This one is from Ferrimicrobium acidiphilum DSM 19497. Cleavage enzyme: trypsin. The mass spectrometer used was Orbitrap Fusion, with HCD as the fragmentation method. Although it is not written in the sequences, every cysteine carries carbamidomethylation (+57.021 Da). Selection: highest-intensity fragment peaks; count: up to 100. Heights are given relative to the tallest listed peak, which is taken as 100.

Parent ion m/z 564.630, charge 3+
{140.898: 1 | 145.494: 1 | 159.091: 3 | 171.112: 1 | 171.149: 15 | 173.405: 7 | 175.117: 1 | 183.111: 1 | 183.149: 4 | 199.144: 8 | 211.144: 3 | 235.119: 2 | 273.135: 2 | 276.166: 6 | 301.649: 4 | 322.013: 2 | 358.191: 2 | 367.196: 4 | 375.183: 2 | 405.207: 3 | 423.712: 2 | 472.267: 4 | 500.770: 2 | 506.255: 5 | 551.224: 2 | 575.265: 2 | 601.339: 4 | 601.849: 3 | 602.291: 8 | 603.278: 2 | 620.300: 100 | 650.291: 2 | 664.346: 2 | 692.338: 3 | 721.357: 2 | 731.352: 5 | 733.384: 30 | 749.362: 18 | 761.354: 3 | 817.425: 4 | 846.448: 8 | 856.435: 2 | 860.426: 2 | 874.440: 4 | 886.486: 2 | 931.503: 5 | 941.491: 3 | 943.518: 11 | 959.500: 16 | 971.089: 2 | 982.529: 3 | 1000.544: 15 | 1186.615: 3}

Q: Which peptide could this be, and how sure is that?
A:
#1 VVGSYWGPLLGGTETR (confidence 99%)

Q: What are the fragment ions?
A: 159.091: W immonium, 171.112: internal-LG, 171.149: a2, 175.117: y1, 183.149: internal-PL-28, 199.144: b2, 211.144: internal-PL, 273.135: y5-18^2, 276.166: y2, 301.649: y6-18^2, 358.191: y7-18^2, 367.196: y7^2, 405.207: y3, 472.267: y9^2, 500.770: y10^2, 506.255: b5, 602.291: y6-18, 603.278: y6-17, 620.300: y6, 664.346: a6, 692.338: b6, 731.352: b7-18, 733.384: y7, 749.362: b7, 931.503: a9, 941.491: b9-18, 943.518: y9, 959.500: b9, 982.529: y10-18, 1000.544: y10, 1186.615: b12

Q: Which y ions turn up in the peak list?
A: y1, y2, y3, y6, y7, y9 and y10.

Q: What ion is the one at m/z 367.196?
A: m/z 367.196 represents y7^2, namely the last 7 residues (LGGTETR), charge 2+.

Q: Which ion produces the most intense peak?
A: The peak at m/z 620.300 is the ion y6, which here means the last 6 residues (GGTETR), charge 1+.